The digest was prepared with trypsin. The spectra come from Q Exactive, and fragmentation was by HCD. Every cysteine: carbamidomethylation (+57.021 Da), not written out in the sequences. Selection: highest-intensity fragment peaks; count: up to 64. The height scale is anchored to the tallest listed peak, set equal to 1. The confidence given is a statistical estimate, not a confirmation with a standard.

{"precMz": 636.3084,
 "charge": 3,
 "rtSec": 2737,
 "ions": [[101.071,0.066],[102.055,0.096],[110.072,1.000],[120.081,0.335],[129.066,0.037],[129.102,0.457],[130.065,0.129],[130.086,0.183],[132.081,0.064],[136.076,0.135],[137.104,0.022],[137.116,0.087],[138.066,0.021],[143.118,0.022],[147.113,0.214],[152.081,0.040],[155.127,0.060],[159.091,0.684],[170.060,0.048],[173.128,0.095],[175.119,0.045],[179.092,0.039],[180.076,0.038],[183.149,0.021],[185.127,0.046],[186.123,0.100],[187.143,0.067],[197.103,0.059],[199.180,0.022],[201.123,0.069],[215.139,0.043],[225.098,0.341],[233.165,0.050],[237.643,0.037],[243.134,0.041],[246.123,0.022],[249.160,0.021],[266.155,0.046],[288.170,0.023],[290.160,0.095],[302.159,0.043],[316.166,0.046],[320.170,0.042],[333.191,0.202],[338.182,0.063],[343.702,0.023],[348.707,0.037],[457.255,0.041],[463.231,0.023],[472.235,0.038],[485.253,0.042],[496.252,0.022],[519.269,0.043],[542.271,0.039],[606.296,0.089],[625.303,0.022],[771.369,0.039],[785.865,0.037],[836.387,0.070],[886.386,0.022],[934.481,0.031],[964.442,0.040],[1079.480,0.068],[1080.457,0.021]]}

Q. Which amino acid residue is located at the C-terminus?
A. K, that is, lysine.

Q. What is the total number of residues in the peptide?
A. The peptide is 16 residues long.

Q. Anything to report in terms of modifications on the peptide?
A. No modification to report.

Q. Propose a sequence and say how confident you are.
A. HSLFGTGKDQTESWWK (firm, 99%)

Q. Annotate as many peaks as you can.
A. y1 147.113; y2 333.191; y3 519.269; y4 606.296; y6 836.387; y7 964.442; y8 1079.480; b2 225.098; b3 338.182; b4 485.253; b5 542.271; b9++ 472.235; y1-H2O 129.102; y1-NH3 130.086; y2-NH3 316.166; b3-H2O 320.170; b6-H2O 625.303; b9-H2O++ 463.231; a2 197.103; a4 457.255; int. SL-CO 173.128; int. GK 186.123; int. SL 201.123; Q immonium 101.071; E immonium 102.055; H immonium 110.072; F immonium 120.081; W immonium 159.091

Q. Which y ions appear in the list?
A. y1, y2, y3, y4, y6, y7 and y8.

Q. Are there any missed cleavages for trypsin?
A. The count is 1, after K8.

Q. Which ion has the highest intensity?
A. The identity of the m/z 110.072 peak is H immonium: the immonium ion of histidine.

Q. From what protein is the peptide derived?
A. Bifunctional 3'-5' exonuclease/ATP-dependent helicase WRN (WRN, Q14191), residues 1001 to 1016.